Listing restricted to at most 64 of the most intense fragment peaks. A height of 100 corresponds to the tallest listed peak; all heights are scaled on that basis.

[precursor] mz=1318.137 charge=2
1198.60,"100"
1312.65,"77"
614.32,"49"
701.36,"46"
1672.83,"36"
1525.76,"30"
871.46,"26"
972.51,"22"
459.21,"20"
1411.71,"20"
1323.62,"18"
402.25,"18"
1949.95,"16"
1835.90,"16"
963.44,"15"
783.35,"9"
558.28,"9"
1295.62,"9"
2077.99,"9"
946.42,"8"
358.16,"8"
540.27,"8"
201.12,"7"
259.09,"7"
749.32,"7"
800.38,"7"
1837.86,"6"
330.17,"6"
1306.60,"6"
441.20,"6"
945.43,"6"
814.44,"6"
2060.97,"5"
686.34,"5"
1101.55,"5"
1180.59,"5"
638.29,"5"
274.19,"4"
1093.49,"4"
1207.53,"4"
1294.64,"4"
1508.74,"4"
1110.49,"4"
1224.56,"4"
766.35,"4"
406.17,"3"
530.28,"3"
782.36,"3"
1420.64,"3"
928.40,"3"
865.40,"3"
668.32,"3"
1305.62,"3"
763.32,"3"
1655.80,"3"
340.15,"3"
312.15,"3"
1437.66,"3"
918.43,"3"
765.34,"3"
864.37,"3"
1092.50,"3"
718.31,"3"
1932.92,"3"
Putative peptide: TVEEVQNYFNVNPETGLSPDQVR
P(correct): 0.99
Alternative assignments: none close
Modified residues: none
Formula: C114H175N31O41
Cleavages seen: 19 of 22
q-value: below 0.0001
Protein: Calcium-transporting ATPase (100113791, A0A7M7T782)
Location: 8-30
Species: Nasonia vitripennis
Order taken from the database: T1-V2, P19-D20, V22-R23
Annotated peaks:
201.12: b2
259.09: int(EE)
274.19: y2
312.15: b3-H2O
330.17: b3
340.15: int(VEE-H2O)
358.16: int(VEE)
402.25: y3
406.17: int(QNY)
441.20: b4-H2O
459.21: b4
530.28: a5
540.27: b5-H2O
558.28: b5
614.32: y5
668.32: b6-H2O
686.34: b6
701.36: y6
782.36: b7-H2O
783.35: b7-NH3
800.38: b7
814.44: y7
871.46: y8
945.43: b8-H2O
946.42: b8-NH3
963.44: b8
972.51: y9
1092.50: b9-H2O
1093.49: b9-NH3
1101.55: y10
1180.59: y11-H2O
1198.60: y11
1207.53: b10-NH3
1224.56: b10
1294.64: y12-H2O
1295.62: y12-NH3
1305.62: b11-H2O
1306.60: b11-NH3
1312.65: y12
1323.62: b11
1411.71: y13
1420.64: b12-NH3
1437.66: b12
1508.74: y14-NH3
1525.76: y14
1655.80: y15-NH3
1672.83: y15
1835.90: y16
1932.92: y17-NH3
1949.95: y17
2060.97: y18-NH3
2077.99: y18

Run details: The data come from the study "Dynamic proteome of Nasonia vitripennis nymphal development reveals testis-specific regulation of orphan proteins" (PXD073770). The biological source of the sample is Nasonia vitripennis. enzyme=trypsin. Spectrometer: Q Exactive HF.